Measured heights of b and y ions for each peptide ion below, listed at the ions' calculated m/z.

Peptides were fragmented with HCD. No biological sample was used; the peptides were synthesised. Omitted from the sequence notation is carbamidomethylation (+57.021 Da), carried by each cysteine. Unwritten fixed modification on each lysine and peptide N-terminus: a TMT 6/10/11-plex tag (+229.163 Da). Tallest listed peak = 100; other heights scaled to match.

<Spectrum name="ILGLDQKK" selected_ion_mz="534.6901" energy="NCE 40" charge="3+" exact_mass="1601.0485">
<peaks>
  <pt mz="343.254" intensity="77" ion="b1+"/>
  <pt mz="367.270" intensity="8" ion="y2++"/>
  <pt mz="376.276" intensity="44" ion="y1+"/>
  <pt mz="431.300" intensity="100" ion="y3++"/>
  <pt mz="456.338" intensity="28" ion="b2+"/>
  <pt mz="488.813" intensity="12" ion="y4++"/>
  <pt mz="513.360" intensity="19" ion="b3+"/>
  <pt mz="545.355" intensity="5" ion="y5++"/>
  <pt mz="573.866" intensity="36" ion="y6++"/>
  <pt mz="613.897" intensity="6" ion="b7++"/>
  <pt mz="626.444" intensity="11" ion="b4+"/>
  <pt mz="630.408" intensity="73" ion="y7++"/>
  <pt mz="733.534" intensity="6" ion="y2+"/>
  <pt mz="741.471" intensity="61" ion="b5+"/>
  <pt mz="861.592" intensity="8" ion="y3+"/>
  <pt mz="869.529" intensity="8" ion="b6+"/>
  <pt mz="976.619" intensity="6" ion="y4+"/>
  <pt mz="1089.703" intensity="5" ion="y5+"/>
  <pt mz="1146.725" intensity="8" ion="y6+"/>
  <pt mz="1259.809" intensity="5" ion="y7+"/>
</peaks>
</Spectrum>

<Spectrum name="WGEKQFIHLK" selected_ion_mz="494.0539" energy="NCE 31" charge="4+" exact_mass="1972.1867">
<peaks>
  <pt mz="313.713" intensity="42" ion="y3++"/>
  <pt mz="376.276" intensity="58" ion="y1+"/>
  <pt mz="480.289" intensity="32" ion="b4++"/>
  <pt mz="489.360" intensity="79" ion="y2+"/>
  <pt mz="495.619" intensity="26" ion="b8+++"/>
  <pt mz="544.319" intensity="68" ion="b5++"/>
  <pt mz="617.853" intensity="100" ion="b6++"/>
  <pt mz="626.419" intensity="53" ion="y3+"/>
  <pt mz="674.395" intensity="100" ion="b7++"/>
  <pt mz="742.924" intensity="11" ion="b8++"/>
</peaks>
</Spectrum>

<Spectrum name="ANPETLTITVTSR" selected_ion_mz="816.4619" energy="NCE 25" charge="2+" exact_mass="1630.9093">
<peaks>
  <pt mz="175.119" intensity="22" ion="y1+"/>
  <pt mz="262.151" intensity="3" ion="y2+"/>
  <pt mz="301.207" intensity="60" ion="b1+"/>
  <pt mz="363.199" intensity="5" ion="y3+"/>
  <pt mz="415.250" intensity="100" ion="b2+"/>
  <pt mz="462.267" intensity="4" ion="y4+"/>
  <pt mz="512.303" intensity="4" ion="b3+"/>
  <pt mz="563.315" intensity="10" ion="y5+"/>
  <pt mz="641.346" intensity="21" ion="b4+"/>
  <pt mz="666.362" intensity="3" ion="y12++"/>
  <pt mz="676.399" intensity="7" ion="y6+"/>
  <pt mz="742.393" intensity="12" ion="b5+"/>
  <pt mz="777.446" intensity="14" ion="y7+"/>
  <pt mz="855.477" intensity="15" ion="b6+"/>
  <pt mz="890.531" intensity="8" ion="y8+"/>
  <pt mz="991.578" intensity="18" ion="y9+"/>
  <pt mz="1120.621" intensity="5" ion="y10+"/>
  <pt mz="1217.674" intensity="72" ion="y11+"/>
  <pt mz="1269.725" intensity="5" ion="b10+"/>
  <pt mz="1331.717" intensity="34" ion="y12+"/>
  <pt mz="1457.805" intensity="5" ion="b12+"/>
</peaks>
</Spectrum>

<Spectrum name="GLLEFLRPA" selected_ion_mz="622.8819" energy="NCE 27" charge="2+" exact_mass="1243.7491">
<peaks>
  <pt mz="187.108" intensity="13" ion="y2+"/>
  <pt mz="287.192" intensity="2" ion="b1+"/>
  <pt mz="343.209" intensity="2" ion="y3+"/>
  <pt mz="400.276" intensity="4" ion="b2+"/>
  <pt mz="456.293" intensity="2" ion="y4+"/>
  <pt mz="513.360" intensity="5" ion="b3+"/>
  <pt mz="529.832" intensity="100" ion="b7++"/>
  <pt mz="578.358" intensity="5" ion="b8++"/>
  <pt mz="603.361" intensity="16" ion="y5+"/>
  <pt mz="642.402" intensity="22" ion="b4+"/>
  <pt mz="732.404" intensity="4" ion="y6+"/>
  <pt mz="789.471" intensity="7" ion="b5+"/>
  <pt mz="845.488" intensity="4" ion="y7+"/>
  <pt mz="902.555" intensity="4" ion="b6+"/>
  <pt mz="958.572" intensity="2" ion="y8+"/>
</peaks>
</Spectrum>